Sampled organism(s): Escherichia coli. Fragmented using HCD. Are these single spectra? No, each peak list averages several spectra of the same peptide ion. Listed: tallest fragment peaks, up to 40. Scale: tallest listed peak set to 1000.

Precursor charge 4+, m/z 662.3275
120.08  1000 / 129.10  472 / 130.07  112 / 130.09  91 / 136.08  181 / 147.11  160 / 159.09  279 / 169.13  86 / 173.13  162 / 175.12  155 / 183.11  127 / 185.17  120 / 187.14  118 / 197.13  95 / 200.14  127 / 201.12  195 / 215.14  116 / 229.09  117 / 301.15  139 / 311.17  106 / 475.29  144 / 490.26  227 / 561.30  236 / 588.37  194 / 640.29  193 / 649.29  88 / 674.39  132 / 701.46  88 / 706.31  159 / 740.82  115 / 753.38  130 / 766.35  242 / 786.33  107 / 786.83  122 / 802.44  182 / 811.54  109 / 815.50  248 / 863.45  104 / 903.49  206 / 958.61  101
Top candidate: NNRPEWFSHENC[+57.0215]FINLINTIK
Estimated confidence: 0.90
Other candidates: none in contention
Modified residues: carbamidomethylation on C12
Explained intensity: 51%
Fragment assignments:
y1: 147.11
y4: 475.29
y5: 588.37
y6: 701.46
y7: 815.50
b2: 229.09
b10^2: 649.29
b11^2: 706.31
b12^2: 786.33
y1-H2O: 129.10
y1-NH3: 130.09
TI-CO internal: 187.14
TI-H2O internal: 197.13
TI internal: 215.14
F immonium: 120.08
W immonium: 159.09
b12^2+i: 786.83